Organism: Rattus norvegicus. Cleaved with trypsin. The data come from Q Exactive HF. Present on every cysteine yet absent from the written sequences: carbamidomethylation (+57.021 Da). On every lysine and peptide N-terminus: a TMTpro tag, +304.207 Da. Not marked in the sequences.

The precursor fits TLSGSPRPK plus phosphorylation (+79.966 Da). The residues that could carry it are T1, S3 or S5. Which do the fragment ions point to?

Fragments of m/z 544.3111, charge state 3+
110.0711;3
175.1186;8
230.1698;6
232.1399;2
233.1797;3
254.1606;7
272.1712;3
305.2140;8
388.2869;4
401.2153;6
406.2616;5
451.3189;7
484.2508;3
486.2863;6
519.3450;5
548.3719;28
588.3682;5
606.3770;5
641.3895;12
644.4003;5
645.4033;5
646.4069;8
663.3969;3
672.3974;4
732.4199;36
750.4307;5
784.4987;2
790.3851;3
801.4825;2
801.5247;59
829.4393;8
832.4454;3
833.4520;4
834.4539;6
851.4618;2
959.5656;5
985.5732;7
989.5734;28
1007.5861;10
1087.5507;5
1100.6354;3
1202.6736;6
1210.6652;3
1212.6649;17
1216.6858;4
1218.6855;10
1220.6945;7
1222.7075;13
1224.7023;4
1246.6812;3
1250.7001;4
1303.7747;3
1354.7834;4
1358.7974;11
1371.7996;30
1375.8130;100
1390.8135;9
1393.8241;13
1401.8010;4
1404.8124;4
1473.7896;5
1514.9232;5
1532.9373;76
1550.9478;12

Site assignment: S5 (TLSGS[Phospho]PRPK). Compatible with b_3+ at 606.3770 and b_4+ at 663.3969: S5. Not compatible: S3. Take b_1+ at 406.2616, b_2+ at 519.3450 and b_3+ at 606.3770: this evidence fits S5 and not T1.

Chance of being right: 99%
Assigned peaks: {"305.2140": "whole tag", "406.2616": "b_1+", "451.3189": "y_1+", "519.3450": "b_2+", "548.3719": "y_2+", "588.3682": "b_3-H2O+", "606.3770": "b_3+", "663.3969": "b_4+", "732.4199": "b_5-H3PO4+", "784.4987": "y_4-NH3+", "801.5247": "y_4+", "985.5732": "b_7-H3PO4+"}